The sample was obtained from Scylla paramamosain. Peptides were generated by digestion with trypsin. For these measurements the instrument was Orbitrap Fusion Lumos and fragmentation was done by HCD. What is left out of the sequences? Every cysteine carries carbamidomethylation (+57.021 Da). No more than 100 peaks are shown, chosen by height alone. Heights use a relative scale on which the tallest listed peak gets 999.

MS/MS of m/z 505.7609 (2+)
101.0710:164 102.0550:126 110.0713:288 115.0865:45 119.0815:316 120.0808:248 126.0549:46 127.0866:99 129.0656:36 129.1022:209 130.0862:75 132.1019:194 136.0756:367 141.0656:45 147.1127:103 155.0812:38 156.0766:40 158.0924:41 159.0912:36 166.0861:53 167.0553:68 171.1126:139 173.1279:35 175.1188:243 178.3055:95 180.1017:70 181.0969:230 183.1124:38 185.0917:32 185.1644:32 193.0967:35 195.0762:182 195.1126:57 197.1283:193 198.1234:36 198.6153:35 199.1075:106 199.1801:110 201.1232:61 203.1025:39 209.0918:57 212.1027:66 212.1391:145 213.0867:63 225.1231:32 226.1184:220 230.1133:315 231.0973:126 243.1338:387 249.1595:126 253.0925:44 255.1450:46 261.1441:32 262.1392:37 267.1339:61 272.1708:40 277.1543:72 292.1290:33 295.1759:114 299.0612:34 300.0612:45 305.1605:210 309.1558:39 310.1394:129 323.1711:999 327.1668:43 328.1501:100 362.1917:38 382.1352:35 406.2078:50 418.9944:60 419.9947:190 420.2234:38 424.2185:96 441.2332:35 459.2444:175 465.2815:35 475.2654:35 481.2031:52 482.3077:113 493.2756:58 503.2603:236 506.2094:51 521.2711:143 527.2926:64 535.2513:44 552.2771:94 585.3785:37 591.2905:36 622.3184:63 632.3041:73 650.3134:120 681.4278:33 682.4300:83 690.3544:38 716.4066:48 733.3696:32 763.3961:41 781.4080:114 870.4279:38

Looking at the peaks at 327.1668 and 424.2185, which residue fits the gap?
The gap amounts to 97.0517; the matching residue is proline (P) at residue mass 97.0528.

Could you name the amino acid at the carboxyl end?
Leucine or isoleucine, i.e. L/I.

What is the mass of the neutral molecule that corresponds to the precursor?
The neutral mass is 1009.507 Da, from (m/z − 1.00728) × 2.

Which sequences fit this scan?
TQPPQPTEL
How sure: confident

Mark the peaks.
[(243.1338, "y2-H2O"), (230.1133, "b2"), (132.1019, "y1"), (459.2444, "y4"), (101.0710, "immonium Q"), (310.1394, "b3-NH3"), (102.0550, "immonium E"), (781.4080, "y7"), (424.2185, "b4"), (552.2771, "b5"), (632.3041, "b6-NH3"), (212.1027, "b2-H2O"), (213.0867, "b2-NH3"), (406.2078, "b4-H2O"), (535.2513, "b5-NH3"), (327.1668, "b3"), (763.3961, "y7-H2O"), (309.1558, "b3-H2O"), (362.1917, "y3"), (441.2332, "y4-H2O"), (261.1441, "y2")]

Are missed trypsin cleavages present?
No site was missed.

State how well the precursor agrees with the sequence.
Referenced to the computed m/z of 505.7613, the error is -0.8 ppm.